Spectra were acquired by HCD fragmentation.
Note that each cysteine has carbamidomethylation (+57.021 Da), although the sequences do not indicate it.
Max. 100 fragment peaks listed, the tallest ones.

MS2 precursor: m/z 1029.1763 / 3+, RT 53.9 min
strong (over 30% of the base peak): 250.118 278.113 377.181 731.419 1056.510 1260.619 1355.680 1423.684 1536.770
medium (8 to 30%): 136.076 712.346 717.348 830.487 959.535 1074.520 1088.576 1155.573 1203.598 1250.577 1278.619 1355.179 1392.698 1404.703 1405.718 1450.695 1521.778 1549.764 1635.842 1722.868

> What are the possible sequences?
* NYVPSREGPYSISVLYGDEEVPRSPFK [99%]

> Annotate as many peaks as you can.
Y immonium (136.076), a2 (250.118), b2 (278.113), b3 (377.181), y12^2 (712.346), y6 (731.419), y7 (830.487), y8 (959.535), y9 (1088.576), y10 (1203.598), b11 (1250.577), y11 (1260.619), y24^2 (1355.179), y24^2+i (1355.680), y25^2 (1404.703), y12 (1423.684), b13 (1450.695), a14 (1521.778), y13 (1536.770), b14 (1549.764), y14 (1635.842), y15 (1722.868)

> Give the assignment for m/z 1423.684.
Peak m/z 1423.684 -> y12: the last 12 residues (YGDEEVPRSPFK), charge 1+.

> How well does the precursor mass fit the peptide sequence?
The calculated m/z is 1029.1804, so the error is -3.9 ppm.